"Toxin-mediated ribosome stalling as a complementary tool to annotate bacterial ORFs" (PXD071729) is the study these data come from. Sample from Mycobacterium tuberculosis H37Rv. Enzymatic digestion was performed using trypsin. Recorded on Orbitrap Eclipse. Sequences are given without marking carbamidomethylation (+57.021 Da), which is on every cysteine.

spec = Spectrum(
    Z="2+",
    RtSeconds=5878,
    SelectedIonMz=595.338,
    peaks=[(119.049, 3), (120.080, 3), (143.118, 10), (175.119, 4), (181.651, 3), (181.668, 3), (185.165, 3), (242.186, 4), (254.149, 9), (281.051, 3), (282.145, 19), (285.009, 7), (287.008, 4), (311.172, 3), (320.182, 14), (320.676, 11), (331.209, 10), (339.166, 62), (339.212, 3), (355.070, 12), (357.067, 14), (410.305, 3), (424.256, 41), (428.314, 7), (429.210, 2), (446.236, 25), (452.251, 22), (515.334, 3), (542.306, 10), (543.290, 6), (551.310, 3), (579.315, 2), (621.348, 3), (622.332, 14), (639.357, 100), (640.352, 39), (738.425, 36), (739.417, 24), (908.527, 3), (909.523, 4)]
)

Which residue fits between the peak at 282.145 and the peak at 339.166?
The step is 57.021; glycine (G) has residue mass 57.021 and matches it.

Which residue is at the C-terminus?
Arginine (R)

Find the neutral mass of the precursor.
1188.661 Da, obtained as 2 × (m/z − 1.00728).

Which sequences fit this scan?
[Gln->pyro-Glu]-QAVGIVPPNGVR - 99%

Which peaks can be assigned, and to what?
175.12 = y1; 254.15 = a3; 282.15 = b3; 311.17 = a4; 320.18 = y6 2+; 331.21 = y3; 339.17 = b4; 424.26 = a5; 452.25 = b5; 542.31 = y5; 622.33 = y6-NH3; 639.36 = y6; 738.43 = y7; 908.53 = y9